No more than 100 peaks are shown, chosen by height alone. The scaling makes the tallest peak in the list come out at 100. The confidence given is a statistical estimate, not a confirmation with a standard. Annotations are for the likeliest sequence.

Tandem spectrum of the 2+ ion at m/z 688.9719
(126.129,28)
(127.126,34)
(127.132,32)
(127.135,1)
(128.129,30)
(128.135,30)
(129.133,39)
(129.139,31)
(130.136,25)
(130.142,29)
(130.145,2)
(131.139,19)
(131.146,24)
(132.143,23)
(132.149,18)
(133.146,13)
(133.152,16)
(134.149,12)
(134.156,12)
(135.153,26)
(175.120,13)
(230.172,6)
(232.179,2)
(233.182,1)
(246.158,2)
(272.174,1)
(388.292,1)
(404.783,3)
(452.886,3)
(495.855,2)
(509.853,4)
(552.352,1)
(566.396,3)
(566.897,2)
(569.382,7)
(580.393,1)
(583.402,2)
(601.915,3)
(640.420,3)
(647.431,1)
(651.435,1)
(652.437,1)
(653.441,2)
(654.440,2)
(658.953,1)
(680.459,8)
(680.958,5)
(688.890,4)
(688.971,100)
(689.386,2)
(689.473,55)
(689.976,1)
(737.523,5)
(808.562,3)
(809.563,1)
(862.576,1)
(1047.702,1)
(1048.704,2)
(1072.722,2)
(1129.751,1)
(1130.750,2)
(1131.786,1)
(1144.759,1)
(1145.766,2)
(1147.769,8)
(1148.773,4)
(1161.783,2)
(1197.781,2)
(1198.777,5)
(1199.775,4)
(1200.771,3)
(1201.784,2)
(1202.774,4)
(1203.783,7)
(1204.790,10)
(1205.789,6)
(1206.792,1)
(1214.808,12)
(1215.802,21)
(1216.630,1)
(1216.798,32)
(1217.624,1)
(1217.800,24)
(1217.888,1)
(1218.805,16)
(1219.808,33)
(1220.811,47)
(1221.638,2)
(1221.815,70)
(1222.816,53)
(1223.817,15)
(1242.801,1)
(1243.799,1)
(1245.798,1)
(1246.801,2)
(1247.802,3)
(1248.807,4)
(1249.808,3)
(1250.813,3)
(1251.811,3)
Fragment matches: 175.120 y1, 246.158 y2, 569.382 y5, 640.420 y6, 737.523 b1, 808.562 b2, 509.853 b4^2, 1131.786 b5, 566.396 b5^2, 601.915 b6^2, 552.352 y5-NH3, 680.459 p-NH3^2, 688.971 p^2, 126.129 reporter ion, 127.126 reporter ion, 127.132 reporter ion, 127.135 reporter ion, 128.129 reporter ion, 128.135 reporter ion, 129.133 reporter ion, 129.139 reporter ion, 130.136 reporter ion, 130.142 reporter ion, 130.145 reporter ion, 131.139 reporter ion, 131.146 reporter ion, 132.143 reporter ion, 132.149 reporter ion, 133.146 reporter ion, 133.152 reporter ion, 134.149 reporter ion, 134.156 reporter ion, 135.153 reporter ion, 566.897 b5^2 13C, 680.958 p-NH3^2 13C, 689.473 p^2 13C, 689.976 p^2 13C2, 809.563 b2 13C
Proposed peptides:
1) (tmtpro)-K(tmtpro)APLLAR 0.90
Mods: a TMTpro tag on the N-terminus and a TMTpro tag on K1
Monoisotopic mass: 1375.9161 Da
Bonds covered: 5 of 6
From protein: Ankyrin-2 (Ank2, Q8C8R3)
Position in protein: 322-328
Neutral mass: 1375.929 Da

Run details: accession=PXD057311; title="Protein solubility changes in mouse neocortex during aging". The analysed material came from Mus musculus. Sample details: run type: fraction series; material: neocortex; fraction: basic pH fraction 30. The sample was digested using trypsin. Tandem mass spectra were obtained on Orbitrap Exploris 480 by means of HCD fragmentation.